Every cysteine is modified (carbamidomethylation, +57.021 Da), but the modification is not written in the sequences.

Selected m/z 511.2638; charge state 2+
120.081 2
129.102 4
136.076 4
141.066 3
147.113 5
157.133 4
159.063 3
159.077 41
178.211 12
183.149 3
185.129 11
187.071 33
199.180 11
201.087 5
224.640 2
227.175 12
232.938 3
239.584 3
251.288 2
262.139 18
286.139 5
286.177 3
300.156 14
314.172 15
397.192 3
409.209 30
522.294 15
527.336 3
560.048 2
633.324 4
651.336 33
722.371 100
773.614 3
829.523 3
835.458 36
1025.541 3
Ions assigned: {"Imm-F": 120.081, "y1-H2O": 129.102, "y1": 147.113, "internal AL-CO": 157.133, "a2": 159.077, "internal AL": 185.129, "b2": 187.071, "internal AE": 201.087, "y2": 262.139, "b3": 300.156, "internal LAE": 314.172, "y3": 409.209, "y4": 522.294, "y5-H2O": 633.324, "y5": 651.336, "y6": 722.371, "y7": 835.458}
Proposed peptide: DALAEIFDK - almost certain
Mods: none
Formula: C46H72N10O16
Calculated monoisotopic mass: 1020.5128 Da
Bonds covered: 7 of 8
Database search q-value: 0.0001
Precursor neutral mass: 1020.513 Da

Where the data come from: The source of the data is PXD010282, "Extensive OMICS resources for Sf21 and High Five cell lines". The study covers Spodoptera frugiperda and Trichoplusia ni. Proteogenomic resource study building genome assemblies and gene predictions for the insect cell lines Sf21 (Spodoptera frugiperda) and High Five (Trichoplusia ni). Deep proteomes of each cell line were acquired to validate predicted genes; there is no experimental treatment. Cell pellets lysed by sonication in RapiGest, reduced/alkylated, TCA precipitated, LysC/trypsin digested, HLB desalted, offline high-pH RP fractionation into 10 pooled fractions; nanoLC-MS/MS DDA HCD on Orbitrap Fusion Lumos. Conditions of this sample: strain: High Five; material: cells; extract: tryptic peptides, high pH reversed-phase prefractionated; method: MaxQuant Andromeda peak list, HCD FTMS. Proteolytic enzyme: trypsin. Multiply charged fragments may be listed at their singly charged m/z, since the data were charge-deconvoluted.